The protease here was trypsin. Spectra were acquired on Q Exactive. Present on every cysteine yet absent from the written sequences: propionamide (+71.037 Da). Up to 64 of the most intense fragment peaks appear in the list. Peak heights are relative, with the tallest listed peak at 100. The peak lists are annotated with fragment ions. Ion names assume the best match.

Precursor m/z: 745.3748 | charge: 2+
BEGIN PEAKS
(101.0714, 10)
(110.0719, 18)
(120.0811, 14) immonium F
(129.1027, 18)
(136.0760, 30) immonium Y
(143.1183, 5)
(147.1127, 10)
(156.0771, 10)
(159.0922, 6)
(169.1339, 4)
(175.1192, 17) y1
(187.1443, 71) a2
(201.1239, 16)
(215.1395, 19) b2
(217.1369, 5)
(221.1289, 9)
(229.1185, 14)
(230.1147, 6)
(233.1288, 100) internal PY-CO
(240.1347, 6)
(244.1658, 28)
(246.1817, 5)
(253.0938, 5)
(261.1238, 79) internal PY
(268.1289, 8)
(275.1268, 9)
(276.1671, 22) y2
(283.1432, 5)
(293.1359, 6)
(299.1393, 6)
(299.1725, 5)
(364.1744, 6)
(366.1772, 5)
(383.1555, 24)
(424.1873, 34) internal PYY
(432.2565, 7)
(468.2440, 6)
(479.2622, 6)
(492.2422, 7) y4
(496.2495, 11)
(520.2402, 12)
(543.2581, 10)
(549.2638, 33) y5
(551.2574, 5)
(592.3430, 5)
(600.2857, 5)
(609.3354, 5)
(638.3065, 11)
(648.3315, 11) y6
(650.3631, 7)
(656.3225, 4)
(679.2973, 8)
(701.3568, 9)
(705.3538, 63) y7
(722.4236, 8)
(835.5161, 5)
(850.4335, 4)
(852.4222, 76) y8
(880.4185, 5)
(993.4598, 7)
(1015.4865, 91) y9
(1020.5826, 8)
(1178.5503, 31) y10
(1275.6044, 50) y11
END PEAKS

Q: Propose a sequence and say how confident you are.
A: {"TLPYYFGVGSETR": "99%"}

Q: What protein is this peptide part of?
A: Stress up-regulated Nod 19 (PIB30_047646, A0ABU6UG52, Stylosanthes scabra), residues 134 to 146 (not unique: other genes encoding it, 1).